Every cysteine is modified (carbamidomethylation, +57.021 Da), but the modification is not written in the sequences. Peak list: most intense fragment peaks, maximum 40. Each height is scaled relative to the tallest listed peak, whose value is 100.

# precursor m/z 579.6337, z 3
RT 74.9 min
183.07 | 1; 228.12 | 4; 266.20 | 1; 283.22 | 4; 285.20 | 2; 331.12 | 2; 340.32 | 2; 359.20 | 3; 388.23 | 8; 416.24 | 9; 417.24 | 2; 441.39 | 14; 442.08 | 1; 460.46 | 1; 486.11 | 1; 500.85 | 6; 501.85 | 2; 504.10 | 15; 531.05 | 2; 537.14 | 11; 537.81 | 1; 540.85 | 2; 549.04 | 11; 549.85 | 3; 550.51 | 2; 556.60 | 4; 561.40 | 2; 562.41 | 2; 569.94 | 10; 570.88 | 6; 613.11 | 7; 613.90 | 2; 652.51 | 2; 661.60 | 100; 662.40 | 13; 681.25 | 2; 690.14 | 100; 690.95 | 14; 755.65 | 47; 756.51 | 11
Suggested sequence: AGVMGPP[Oxidation]GSRGPTGPAGVR - 0.35
Measured neutral mass: 1735.879 Da
Fragment assignments: 661.60 -> y14 2+ | 690.14 -> y15 2+ | 755.65 -> y16 2+ | 504.10 -> y16 3+ | 441.39 -> y14 3+ | 537.14 -> y17 3+ | 416.24 -> b5 | 388.23 -> a5 | 613.11 -> y13 2+ | 228.12 -> b3 | 359.20 -> b4 | 417.24 -> b5 M+1

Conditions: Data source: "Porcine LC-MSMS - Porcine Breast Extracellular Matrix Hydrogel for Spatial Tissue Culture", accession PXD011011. The origin of the sample is Sus scrofa domesticus. Cleaved with trypsin. Analysis was carried out on LTQ Orbitrap Elite. Expect fragment mass errors of up to 0.5 m/z.